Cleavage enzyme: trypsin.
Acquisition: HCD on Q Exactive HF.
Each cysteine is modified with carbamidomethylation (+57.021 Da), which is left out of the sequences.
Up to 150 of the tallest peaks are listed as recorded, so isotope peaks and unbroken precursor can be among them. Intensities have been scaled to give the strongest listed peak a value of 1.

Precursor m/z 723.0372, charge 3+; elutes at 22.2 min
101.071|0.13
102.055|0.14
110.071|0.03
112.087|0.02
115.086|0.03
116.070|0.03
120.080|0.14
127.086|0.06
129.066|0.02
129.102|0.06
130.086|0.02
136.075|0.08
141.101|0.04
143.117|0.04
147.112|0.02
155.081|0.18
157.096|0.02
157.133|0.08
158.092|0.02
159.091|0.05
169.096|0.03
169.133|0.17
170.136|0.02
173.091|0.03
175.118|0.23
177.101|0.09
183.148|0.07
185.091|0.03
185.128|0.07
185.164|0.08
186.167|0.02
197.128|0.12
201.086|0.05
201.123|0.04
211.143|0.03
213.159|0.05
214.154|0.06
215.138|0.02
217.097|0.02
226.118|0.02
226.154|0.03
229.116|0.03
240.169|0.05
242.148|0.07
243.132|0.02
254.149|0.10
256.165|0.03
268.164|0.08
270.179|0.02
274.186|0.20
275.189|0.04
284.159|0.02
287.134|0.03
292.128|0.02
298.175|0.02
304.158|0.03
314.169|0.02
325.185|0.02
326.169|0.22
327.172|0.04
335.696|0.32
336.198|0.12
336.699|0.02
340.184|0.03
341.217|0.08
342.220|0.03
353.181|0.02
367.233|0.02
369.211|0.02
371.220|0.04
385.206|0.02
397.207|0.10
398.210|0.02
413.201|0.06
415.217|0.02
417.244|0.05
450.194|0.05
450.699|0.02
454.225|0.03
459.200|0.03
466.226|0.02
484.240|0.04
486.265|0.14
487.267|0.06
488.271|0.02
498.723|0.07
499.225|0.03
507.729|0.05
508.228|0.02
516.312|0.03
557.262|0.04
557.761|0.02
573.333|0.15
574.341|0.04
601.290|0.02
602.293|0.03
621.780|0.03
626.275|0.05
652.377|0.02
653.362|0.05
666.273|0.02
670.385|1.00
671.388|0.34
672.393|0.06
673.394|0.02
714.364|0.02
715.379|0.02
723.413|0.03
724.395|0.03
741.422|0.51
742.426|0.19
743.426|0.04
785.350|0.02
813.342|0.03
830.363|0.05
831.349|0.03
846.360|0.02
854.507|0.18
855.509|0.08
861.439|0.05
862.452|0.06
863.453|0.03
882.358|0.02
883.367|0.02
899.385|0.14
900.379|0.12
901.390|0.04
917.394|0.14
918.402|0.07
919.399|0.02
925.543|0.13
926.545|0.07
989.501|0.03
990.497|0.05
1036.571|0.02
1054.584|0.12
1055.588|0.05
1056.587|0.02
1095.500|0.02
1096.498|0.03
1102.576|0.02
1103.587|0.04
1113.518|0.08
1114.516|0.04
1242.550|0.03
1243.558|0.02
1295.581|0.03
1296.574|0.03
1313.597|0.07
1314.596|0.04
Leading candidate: GPIENDGFSPVEAIAPGVIER, firm, 99%
Monoisotopic mass: 2166.0957 Da; Explained intensity: 75%; Bonds covered: 16 of 20; Residues the ladder does not order: G1-P2, N5-D6, G7-F8, P10-V11
Annotation: y6 = 670.385, y7 = 741.422, y6 13C = 671.388, y6 2+ = 335.696, y1 = 175.118, internal PVE = 326.169, y7 13C = 742.426, y8 = 854.507, b2 = 155.081, internal PV-CO = 169.133, y5 = 573.333, b9-H2O = 899.385, b9 = 917.394, E immonium = 102.055, F immonium = 120.080, y9 = 925.543, y6 2+ 13C = 336.198, internal PV = 197.128, y10 = 1054.584, internal PGV = 254.149, b4 = 397.207, y8 13C = 855.509, internal VI-CO = 185.164, internal AI-CO = 157.133, b3 = 268.164, b11 = 1113.518, internal AI = 185.128, b13 = 1313.597, y9 13C = 926.545, b9 13C = 918.402, internal PI-CO = 183.148, a2 = 127.086, internal GV-CO = 129.102, y6 13C2 = 672.393, internal SPVE = 413.201, b8 = 830.363, internal VI = 213.159, y10 13C = 1055.588, y3 = 417.244, internal EA = 201.086, y6-NH3 = 653.362, a3 = 240.169, b6 = 626.275, y7 13C2 = 743.426, b13 13C = 1314.596, internal VE-CO = 201.123, y5 13C = 574.341, b11 13C = 1114.516, internal AP-CO = 141.101, internal PVE 13C = 327.172, internal AP = 169.096, b8-NH3 = 813.342, b12 = 1242.550, internal PIEN = 454.225, y2 = 304.158, internal VE = 229.116, b13-H2O = 1295.581, b13-H2O 13C = 1296.574, y2-NH3 = 287.134, internal EA-CO = 173.091, y4 = 516.312, internal SP = 185.091, internal AIA = 256.165, b11-NH3 = 1096.498, internal PI = 211.143, internal PIE = 340.184, internal PGVI = 367.233, y6 2+ 13C2 = 336.699, internal SPV = 284.159, a4 = 369.211, internal APG = 226.118, internal GV = 157.096, b11-H2O = 1095.500, internal IE = 243.132, b9 13C2 = 919.399, b12 13C = 1243.558, internal APGV = 325.185, internal EAI = 314.169, R-NH3 immonium = 112.087, b7-NH3 = 666.273, y1-NH3 = 158.092, internal IE-CO = 215.138, internal GFS = 292.128, y6 13C3 = 673.394, internal PV-CO 13C = 170.136, internal VI-CO 13C = 186.167, y6-H2O = 652.377, internal GVI = 270.179, b4 13C = 398.210, internal EAIA = 385.206, y10 13C2 = 1056.587, y10-H2O = 1036.571